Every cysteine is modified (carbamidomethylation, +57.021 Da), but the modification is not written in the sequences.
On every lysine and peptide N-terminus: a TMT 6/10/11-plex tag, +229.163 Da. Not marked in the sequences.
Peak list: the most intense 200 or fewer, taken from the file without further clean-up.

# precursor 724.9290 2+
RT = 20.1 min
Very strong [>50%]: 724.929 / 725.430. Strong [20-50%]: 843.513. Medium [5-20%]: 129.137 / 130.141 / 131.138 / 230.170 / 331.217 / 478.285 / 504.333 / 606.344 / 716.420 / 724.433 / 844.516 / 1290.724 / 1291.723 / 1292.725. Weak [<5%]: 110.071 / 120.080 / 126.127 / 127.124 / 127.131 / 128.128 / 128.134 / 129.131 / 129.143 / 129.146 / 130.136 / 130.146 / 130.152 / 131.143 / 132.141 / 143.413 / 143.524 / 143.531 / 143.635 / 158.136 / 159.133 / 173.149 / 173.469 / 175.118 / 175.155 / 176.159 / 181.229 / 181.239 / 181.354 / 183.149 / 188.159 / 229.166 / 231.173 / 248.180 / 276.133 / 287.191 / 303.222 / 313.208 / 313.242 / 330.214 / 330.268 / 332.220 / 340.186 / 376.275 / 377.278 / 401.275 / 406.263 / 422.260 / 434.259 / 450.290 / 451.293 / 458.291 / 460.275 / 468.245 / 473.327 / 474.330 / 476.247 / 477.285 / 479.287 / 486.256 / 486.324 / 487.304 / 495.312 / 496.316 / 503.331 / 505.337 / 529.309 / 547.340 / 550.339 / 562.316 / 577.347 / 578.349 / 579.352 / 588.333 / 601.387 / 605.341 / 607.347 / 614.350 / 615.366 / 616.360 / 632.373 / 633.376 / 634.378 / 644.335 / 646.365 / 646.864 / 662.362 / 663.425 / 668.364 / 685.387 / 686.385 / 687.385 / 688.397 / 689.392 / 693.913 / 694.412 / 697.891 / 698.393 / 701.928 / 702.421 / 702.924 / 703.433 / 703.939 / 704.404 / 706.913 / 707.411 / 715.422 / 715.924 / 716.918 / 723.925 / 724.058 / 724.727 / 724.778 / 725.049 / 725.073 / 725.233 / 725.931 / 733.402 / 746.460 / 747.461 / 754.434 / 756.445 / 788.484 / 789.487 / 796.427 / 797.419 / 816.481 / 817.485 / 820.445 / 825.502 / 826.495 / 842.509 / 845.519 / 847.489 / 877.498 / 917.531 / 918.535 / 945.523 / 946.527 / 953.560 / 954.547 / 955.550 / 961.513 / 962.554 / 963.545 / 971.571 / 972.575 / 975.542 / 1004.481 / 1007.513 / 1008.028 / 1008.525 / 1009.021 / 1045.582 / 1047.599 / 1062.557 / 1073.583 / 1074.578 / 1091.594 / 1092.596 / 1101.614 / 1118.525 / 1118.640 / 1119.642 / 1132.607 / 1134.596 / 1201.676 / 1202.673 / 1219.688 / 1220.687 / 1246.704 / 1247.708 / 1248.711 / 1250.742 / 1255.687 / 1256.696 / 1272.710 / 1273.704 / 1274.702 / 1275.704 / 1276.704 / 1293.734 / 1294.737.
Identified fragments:
m/z 376.275: y1+ +K
m/z 504.333: y2+ +Q
m/z 633.376: y3+ +E
m/z 746.460: y4+ +L
m/z 843.513: y5+ +P
m/z 422.260: y5++
m/z 971.571: y6+ +Q
m/z 1118.640: y7+ +F
m/z 331.217: b1+ +T
m/z 478.285: b2+ +F
m/z 606.344: b3+ +Q
m/z 816.481: b5+ +PL
m/z 945.523: b6+ +E
m/z 1073.583: b7+ +Q
m/z 486.324: y2-H2O+
m/z 487.304: y2-NH3+
m/z 615.366: y3-H2O+
m/z 825.502: y5-H2O+
m/z 953.560: y6-H2O+
m/z 954.547: y6-NH3+
m/z 477.285: y6-H2O++
m/z 1101.614: y7-NH3+
m/z 460.275: b2-H2O+
m/z 588.333: b3-H2O+
m/z 685.387: b4-H2O+
m/z 303.222: a1+
m/z 450.290: a2+
m/z 578.349: a3+
m/z 788.484: a5+
m/z 917.531: a6+
m/z 1045.582: a7+
m/z 715.924: prec-H2O++
m/z 716.420: prec-NH3++
m/z 724.929: prec++
m/z 276.133: internal FQ
m/z 340.186: internal PLE
m/z 468.245: internal QPLE
m/z 120.080: immonium F
m/z 230.170: cleaved tag
m/z 126.127: reporter
m/z 127.124: reporter
m/z 127.131: reporter
m/z 128.128: reporter
m/z 128.134: reporter
m/z 129.131: reporter
m/z 129.137: reporter
m/z 129.143: reporter
m/z 129.146: reporter
m/z 130.136: reporter
m/z 130.141: reporter
m/z 130.146: reporter
m/z 131.138: reporter
m/z 131.143: reporter
m/z 132.141: reporter isotope
m/z 231.173: cleaved tag isotope
m/z 332.220: b1+ isotope
m/z 377.278: y1+ isotope
m/z 451.293: a2+ isotope
m/z 479.287: b2+ isotope
m/z 505.337: y2+ isotope
m/z 579.352: a3+ isotope
m/z 607.347: b3+ isotope
m/z 634.378: y3+ isotope
m/z 716.918: prec-NH3++ isotope
m/z 747.461: y4+ isotope
m/z 789.487: a5+ isotope
m/z 817.485: b5+ isotope
m/z 844.516: y5+ isotope
m/z 845.519: y5+ 2nd isotope
m/z 918.535: a6+ isotope
m/z 946.527: b6+ isotope
m/z 955.550: y6-NH3+ isotope
m/z 972.575: y6+ isotope
m/z 1074.578: b7+ isotope
m/z 1119.642: y7+ isotope
ID: TFQPLEQK, high
Modifications: only the fixed ones; Chemical formula: C61[13C]8H111N13[15N]2O18; Precursor mass error: -0.4 ppm; Explained intensity: 65%; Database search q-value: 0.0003; Source protein: Putative nitroreductase family protein (CTHT_0068060, G0SGZ0); Position in protein: 193-200; Organism: Chaetomium thermophilum; Measured neutral mass: 1447.843 Da; Residues whose order the peaks leave open: none

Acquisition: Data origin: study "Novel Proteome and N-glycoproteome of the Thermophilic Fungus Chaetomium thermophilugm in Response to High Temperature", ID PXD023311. Species of origin: Thermochaetoides thermophila. The sample: strain: CGMCC 3.17990; material: mycelium; medium: CCM medium; time: 3 days growth; temperature: 30, 50 and 55 °C mixed in one TMT set; fraction: 8. Proteolysis: trypsin. Data were collected with HCD fragmentation on Q Exactive Plus.